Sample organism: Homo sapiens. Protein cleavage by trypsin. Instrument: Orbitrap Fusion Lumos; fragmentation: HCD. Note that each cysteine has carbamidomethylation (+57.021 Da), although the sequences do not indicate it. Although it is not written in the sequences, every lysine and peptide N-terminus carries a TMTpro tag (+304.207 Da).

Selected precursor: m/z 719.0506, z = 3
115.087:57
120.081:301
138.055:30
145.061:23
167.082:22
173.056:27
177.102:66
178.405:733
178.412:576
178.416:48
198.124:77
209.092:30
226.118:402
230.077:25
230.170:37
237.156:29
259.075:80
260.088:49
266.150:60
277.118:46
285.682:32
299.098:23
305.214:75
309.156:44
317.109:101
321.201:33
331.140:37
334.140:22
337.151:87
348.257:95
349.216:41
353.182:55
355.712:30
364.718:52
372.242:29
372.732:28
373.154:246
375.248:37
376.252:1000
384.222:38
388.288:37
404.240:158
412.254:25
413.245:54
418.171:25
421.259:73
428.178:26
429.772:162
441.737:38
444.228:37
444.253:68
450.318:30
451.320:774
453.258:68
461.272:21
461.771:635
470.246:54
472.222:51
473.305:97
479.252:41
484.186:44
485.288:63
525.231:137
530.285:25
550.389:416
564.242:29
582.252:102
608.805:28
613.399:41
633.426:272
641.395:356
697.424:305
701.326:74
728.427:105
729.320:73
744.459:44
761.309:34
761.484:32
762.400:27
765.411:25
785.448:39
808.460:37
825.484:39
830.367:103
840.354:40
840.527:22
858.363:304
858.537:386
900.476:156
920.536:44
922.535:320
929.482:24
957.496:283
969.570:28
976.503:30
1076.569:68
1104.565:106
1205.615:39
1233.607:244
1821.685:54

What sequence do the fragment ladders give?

From precursor m/z 719.0506 and charge 3+, the neutral mass comes to 2154.130 Da.

With water plus a proton (19.018) as the starting point, the y ladder from the C-terminus reads:
y1 451.320: +432.302 = K(+304.21)
y2 550.389: +99.069 = V
y3 697.424: +147.035 = M(+15.99)
y4 825.484: +128.060 = Q
y5 922.535: +97.051 = P
Mass difference, last y ion to MH+: 1232.60 = a gap, not read here

We read the b series from the N-terminus, starting from a proton (1.007):
b1 376.252: +375.245 = A with the terminal +304.21
b2 473.305: +97.053 = P
b4 641.395: +168.090 = a gap that may be A + P (this step gives no order)
b5 728.427: +87.032 = S
b6 785.448: +57.021 = G
b7 900.476: +115.028 = D
b8 957.496: +57.020 = G
b9 1104.565: +147.069 = F
b10 1233.607: +129.042 = E

The steps fix AP<gap 168.090>SGDGFEPQM[Oxidation]VK, where a mass stands for residues that they leave open.

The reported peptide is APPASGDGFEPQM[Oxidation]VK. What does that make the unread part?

Gap 168.090 -> PA (168.090)
The whole peptide comes to 2154.128 Da, against 2154.130 measured.

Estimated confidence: confident
Matched peaks: 451.320 (y1+) | 550.389 (y2+) | 697.424 (y3+) | 349.216 (y3++) | 825.484 (y4+) | 413.245 (y4++) | 922.535 (y5+) | 461.771 (y5++) | 376.252 (b1+) | 473.305 (b2+) | 641.395 (b4+) | 728.427 (b5+) | 785.448 (b6+) | 900.476 (b7+) | 957.496 (b8+) | 1104.565 (b9+) | 1233.607 (b10+) | 633.426 (y3-CH4SO+) | 761.484 (y4-CH4SO+) | 808.460 (y4-NH3+) | 858.537 (y5-CH4SO+) | 429.772 (y5-CH4SO++) | 453.258 (y5-NH3++) | 348.257 (a1+) | 613.399 (a4+) | 1076.569 (a9+) | 1205.615 (a10+) | 145.061 (int SG) | 173.056 (int GD) | 198.124 (int PQ-CO) | 226.118 (int PQ) | 230.077 (int GDG) | 260.088 (int SGD) | 266.150 (int PPA) | 277.118 (int FE) | 317.109 (int SGDG) | 334.140 (int GFE) | 353.182 (int PPAS) | 373.154 (int PQM[Oxidation]) | 428.178 (int PASGD) | 472.222 (int PQM[Oxidation]V) | 525.231 (int PPASGD) | 120.081 (immonium F) | 305.214 (tag ion)